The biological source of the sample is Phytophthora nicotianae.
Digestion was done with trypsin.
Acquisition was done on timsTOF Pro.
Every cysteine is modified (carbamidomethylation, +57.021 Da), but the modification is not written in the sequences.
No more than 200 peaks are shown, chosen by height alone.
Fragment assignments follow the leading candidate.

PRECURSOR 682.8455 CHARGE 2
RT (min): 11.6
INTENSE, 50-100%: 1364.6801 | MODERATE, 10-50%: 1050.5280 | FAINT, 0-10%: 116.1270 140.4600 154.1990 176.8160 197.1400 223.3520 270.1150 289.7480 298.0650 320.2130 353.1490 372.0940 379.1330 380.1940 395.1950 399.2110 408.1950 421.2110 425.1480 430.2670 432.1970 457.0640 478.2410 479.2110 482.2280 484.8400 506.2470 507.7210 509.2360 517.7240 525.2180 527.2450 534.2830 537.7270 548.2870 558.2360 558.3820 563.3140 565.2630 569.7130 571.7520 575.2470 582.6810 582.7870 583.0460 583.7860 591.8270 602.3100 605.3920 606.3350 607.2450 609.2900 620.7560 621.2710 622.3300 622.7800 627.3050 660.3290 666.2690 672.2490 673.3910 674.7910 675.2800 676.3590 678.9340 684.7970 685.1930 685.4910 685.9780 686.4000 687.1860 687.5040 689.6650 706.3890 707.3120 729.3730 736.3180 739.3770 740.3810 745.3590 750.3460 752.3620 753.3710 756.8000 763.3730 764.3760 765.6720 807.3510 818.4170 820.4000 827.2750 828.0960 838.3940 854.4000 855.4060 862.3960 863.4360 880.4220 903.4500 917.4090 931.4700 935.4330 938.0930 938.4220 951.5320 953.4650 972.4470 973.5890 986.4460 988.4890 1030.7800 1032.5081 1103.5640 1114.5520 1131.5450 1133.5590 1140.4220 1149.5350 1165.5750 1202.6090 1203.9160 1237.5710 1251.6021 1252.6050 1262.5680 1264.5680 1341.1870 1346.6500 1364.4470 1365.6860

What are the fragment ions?
1364.6801 -> p | 1050.5280 -> y10 | 935.4330 -> b9 | 1365.6860 -> p isotope | 1251.6021 -> y12 | 739.3770 -> y7 | 582.7870 -> y11++ | 430.2670 -> y4 | 854.4000 -> y8 | 1252.6050 -> y12 isotope | 953.4650 -> y9 | 763.3730 -> b7 | 1131.5450 -> b11 | 764.3760 -> b7 isotope | 609.2900 -> b6-NH3 | 917.4090 -> b9-H2O | 1032.5081 -> y10-H2O | 395.1950 -> b4-NH3 | 740.3810 -> y7 isotope | 602.3100 -> y6 | 855.4060 -> y8 isotope | 820.4000 -> b8 | 745.3590 -> b7-H2O

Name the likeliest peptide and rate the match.
#1 LSNPVDHGDPVSK, 99%

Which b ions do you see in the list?
b7, b8, b9 and b11.